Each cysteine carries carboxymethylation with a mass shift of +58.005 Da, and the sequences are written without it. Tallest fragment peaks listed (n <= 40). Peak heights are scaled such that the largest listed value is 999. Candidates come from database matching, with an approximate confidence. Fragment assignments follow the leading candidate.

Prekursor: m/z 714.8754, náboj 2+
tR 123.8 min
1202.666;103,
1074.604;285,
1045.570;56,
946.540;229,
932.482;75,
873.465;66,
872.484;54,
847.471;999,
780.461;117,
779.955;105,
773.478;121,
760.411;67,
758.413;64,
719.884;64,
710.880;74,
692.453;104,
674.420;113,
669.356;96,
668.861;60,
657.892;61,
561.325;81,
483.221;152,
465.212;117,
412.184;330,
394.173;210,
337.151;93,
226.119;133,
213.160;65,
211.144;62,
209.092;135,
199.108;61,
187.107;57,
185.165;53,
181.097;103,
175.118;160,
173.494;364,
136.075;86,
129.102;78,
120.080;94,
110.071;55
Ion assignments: 175.118 (y1); 847.471 (y7); 946.540 (y8); 1074.604 (y10); 1202.666 (y11); 412.184 (b4); 483.221 (b5); 209.092 (b2-H2O); 337.151 (b3-H2O); 394.173 (b4-H2O); 465.212 (b5-H2O); 199.108 (a2); 226.119 (internal-PQ); 136.075 (imm(Y))
Proposed peptide: (+27.99)-TPQGAVPAYLLDR
Chance of being right: 80%
Could also be: nothing close
Measured neutral mass: 1427.736 Da

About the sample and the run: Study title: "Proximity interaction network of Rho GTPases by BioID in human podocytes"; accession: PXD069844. Derived from Homo sapiens. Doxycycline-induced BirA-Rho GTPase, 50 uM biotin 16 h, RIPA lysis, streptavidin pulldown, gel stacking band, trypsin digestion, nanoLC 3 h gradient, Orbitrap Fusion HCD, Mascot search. The sample: material: immortalized podocytes, streptavidin pulldown. Digestion of the proteins employed trypsin. Spectrometer: Orbitrap Fusion.